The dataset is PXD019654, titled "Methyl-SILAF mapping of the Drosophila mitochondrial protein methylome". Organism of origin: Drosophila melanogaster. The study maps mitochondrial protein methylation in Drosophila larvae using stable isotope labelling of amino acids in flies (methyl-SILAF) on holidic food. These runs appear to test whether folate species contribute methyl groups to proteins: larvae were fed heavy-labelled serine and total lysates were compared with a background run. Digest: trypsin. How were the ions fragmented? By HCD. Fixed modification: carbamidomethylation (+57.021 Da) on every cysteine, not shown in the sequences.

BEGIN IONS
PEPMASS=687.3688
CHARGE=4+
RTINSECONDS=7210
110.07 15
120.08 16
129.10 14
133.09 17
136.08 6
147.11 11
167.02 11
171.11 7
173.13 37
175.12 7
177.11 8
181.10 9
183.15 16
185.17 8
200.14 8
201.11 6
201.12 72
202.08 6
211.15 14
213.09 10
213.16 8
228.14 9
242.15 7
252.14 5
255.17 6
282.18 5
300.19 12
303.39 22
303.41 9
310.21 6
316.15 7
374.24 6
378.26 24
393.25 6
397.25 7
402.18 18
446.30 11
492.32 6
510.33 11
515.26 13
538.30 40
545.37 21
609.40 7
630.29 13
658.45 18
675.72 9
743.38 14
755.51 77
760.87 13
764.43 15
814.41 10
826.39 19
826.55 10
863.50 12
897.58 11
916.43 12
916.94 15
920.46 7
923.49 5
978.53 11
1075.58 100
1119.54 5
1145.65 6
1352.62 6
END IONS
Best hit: YTHIDIAGSAGEHPAMPTAAPLVSLVK - probable, 90%
Modifications: none | Chemical formula: C123H196N32O37S | Precursor mass error: +11.0 ppm | Explained intensity: 41% | Backbone bonds with an ion: 15 of 26 | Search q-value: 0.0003 | Source protein: Dipeptidase B, isoform A (Dip-B, Q9VFQ9) | Measured neutral mass: 2745.446 Da
Ions assigned: 110.07 immonium H; 129.10 y1-H2O; 136.08 immonium Y; 147.11 y1; 242.15 internal IAG; 282.18 internal APL; 310.21 internal PLV; 378.26 y7(2+); 402.18 b3; 446.30 y4; 510.33 internal PLVSL; 515.26 b4; 545.37 y5; 609.40 internal PLVSLV; 630.29 b5; 658.45 y6; 743.38 b6; 755.51 y7; 760.87 b15(2+); 814.41 b7; 826.39 b16(2+); 826.55 y8; 897.58 y9; 916.43 b18-H2O(2+); 916.94 b18-H2O(2+) iso1; 1352.62 b13
Probable second peptide in the scan: SLVPDVYNLNLK, charge 2, m/z 687.89; its peaks: 201.12 b2; 300.19 b3; 374.24 y3; 397.25 b4; 764.43 y6; 863.50 y7; 978.53 y8; 1075.58 y9